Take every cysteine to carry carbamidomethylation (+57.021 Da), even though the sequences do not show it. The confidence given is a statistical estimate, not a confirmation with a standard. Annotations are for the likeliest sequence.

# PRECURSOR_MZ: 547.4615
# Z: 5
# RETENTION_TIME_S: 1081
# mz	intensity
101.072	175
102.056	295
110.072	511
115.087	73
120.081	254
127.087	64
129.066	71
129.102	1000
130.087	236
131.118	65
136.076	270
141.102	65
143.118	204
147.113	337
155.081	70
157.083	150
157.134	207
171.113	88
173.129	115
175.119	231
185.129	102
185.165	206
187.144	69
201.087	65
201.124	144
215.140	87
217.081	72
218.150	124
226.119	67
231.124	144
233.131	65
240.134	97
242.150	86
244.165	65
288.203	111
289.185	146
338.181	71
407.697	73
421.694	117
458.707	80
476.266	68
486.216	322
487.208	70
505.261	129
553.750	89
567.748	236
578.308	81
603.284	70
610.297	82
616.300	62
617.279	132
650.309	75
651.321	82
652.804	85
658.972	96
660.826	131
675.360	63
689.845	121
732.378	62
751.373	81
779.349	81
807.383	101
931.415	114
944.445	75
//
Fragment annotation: 147.113 y1, 218.150 y2, 289.185 y3, 505.261 y5, 807.383 y8, 944.445 y9, 421.694 b8(2+), 486.216 b9(2+), 567.748 b10(2+), 617.279 b11(2+), 652.804 b12(2+), 129.102 y1-H2O, 130.087 y1-NH3, 201.124 y2-NH3, 616.300 y6-NH3, 101.072 imm. Q, 102.056 imm. E, 110.072 imm. H, 136.076 imm. Y
Best hit: M[+15.9949]DKSAVGHEYVAEVEKHSSQTDAAK (prob. 0.90)
Mods: oxidation on M1 | Elemental formula: C114H181N33O43S | Error: -0.0 ppm | Matched intensity: 50% | Bond coverage: 11 of 24 | From protein: Hematopoietic lineage cell-specific protein (HCLS1, P14317) | Species: Homo sapiens | Neutral mass: 2732.271 Da | Stretches of unproven order: M1-H8, E13-K16, S18-Q20, T21-D22

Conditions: The specimen is from Homo sapiens. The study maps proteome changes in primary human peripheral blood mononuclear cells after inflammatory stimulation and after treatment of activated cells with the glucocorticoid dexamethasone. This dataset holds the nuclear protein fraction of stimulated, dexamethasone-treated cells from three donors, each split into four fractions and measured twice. Primary PBMCs stimulated and dexamethasone-treated; nuclear proteins extracted and fractionated into four fractions; shotgun LC-MS/MS on a Q Exactive. Sample details: material: peripheral blood mononuclear cells; treatment: inflammatory stimulation plus dexamethasone; extract: nuclear proteins; method: Q Exactive LC-MS/MS. The digest was prepared with trypsin. Ions fragmented via HCD.